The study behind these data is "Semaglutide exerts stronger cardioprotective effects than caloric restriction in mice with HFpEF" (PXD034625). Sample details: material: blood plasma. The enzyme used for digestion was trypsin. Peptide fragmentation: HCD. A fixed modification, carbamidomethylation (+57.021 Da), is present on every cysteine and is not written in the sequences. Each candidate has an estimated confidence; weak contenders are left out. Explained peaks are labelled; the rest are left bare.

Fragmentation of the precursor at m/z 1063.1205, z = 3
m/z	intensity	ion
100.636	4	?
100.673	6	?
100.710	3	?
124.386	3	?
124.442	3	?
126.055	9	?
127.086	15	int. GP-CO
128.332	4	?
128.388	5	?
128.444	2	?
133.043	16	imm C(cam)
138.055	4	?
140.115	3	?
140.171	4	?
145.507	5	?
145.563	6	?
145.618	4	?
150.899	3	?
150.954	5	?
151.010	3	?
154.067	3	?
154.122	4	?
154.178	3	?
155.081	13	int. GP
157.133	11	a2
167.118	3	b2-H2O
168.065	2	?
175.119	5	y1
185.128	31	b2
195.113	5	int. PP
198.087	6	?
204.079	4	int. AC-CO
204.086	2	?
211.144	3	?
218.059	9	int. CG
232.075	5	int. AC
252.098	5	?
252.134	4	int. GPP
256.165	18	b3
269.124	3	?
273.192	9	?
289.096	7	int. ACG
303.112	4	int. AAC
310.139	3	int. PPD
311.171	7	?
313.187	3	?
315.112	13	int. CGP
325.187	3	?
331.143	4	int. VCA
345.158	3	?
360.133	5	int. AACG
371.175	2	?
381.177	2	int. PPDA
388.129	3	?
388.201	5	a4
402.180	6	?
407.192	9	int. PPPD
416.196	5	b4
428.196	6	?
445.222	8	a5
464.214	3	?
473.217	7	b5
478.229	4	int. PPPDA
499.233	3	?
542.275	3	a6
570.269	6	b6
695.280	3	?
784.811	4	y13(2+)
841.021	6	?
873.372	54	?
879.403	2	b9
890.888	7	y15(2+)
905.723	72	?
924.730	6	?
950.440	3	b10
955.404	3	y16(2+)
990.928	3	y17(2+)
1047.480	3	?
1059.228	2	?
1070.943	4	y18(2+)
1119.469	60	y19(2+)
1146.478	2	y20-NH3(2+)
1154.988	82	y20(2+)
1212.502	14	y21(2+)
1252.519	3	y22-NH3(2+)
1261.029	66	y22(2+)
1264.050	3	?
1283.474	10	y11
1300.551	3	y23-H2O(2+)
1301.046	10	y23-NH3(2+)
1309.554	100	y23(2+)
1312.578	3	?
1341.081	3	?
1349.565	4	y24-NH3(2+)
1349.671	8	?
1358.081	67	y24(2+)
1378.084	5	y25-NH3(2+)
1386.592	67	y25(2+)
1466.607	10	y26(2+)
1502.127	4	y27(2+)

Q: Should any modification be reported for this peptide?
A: Nope.

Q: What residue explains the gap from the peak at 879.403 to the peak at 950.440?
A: A difference of 71.037 is observed; it matches alanine (A), residue mass 71.037.

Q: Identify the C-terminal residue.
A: Arginine (R)

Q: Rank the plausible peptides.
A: LAACGPPPDAPCAELVREPGCGCCSVCAR (0.90)

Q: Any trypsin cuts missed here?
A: The enzyme failed to cut after R17, giving a count of 1.

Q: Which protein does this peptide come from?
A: Insulin-like growth factor-binding protein 2 (Igfbp2, P47877), residues 48 to 76.

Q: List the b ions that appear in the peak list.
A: b2, b3, b4, b5, b6, b9 and b10.